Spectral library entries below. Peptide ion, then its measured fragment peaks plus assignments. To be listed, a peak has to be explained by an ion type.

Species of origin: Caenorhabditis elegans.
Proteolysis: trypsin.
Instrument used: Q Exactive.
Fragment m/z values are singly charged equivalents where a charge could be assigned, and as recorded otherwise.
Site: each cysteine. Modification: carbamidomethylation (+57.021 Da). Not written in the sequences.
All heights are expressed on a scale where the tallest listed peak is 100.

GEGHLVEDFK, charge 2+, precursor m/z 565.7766
- (147.112 64) [y(1)]
- (159.076 21) [a(2)]
- (187.073 8) [b(2)]
- (276.170 9) [y(2)-H2O]
- (294.181 100) [y(2)]
- (308.172 9) [internal GHL]
- (353.156 12) [a(4)]
- (381.148 9) [b(4)]
- (444.240 8) [y(7)++]
- (466.241 23) [a(5)]
- (472.746 8) [y(8)++]
- (494.234 38) [b(5)]
- (521.232 8) [y(4)-NH3]
- (637.321 20) [y(5)]
- (750.409 13) [y(6)]
- (837.375 42) [b(8)]
Reliability: very strong